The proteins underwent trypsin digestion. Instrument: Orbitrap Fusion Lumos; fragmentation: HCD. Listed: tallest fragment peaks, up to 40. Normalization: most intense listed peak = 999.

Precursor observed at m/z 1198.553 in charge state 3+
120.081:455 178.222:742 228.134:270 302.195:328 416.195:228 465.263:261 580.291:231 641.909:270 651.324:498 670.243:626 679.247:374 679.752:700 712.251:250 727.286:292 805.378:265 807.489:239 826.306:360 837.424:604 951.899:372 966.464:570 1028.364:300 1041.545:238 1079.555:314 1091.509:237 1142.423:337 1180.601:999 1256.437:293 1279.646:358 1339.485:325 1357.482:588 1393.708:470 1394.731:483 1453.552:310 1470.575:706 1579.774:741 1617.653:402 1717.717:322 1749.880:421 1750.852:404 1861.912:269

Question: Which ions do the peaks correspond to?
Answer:
Imm-F	120.081
int VQ	228.134
y2	302.195
y3	465.263
y4	580.291
y5	651.324
b12-H2O^2+	670.243
b12^2+	679.247
b6	712.251
b13-NH3^2+	727.286
b7	826.306
y7	837.424
y8	966.464
b9	1028.364
y9	1079.555
y10	1180.601
b11	1256.437
y11	1279.646
b12-H2O	1339.485
b12	1357.482
y12	1393.708
b13-NH3	1453.552
b13	1470.575
y14	1579.774
b14	1617.653
y16	1749.880

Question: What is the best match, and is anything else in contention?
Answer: HDSEQDNSDNNTIFVQGLGENVTIESVADYFK[Label:13C(6)15N(2)], high

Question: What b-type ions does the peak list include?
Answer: b6, b7, b9, b11, b12, b13 and b14.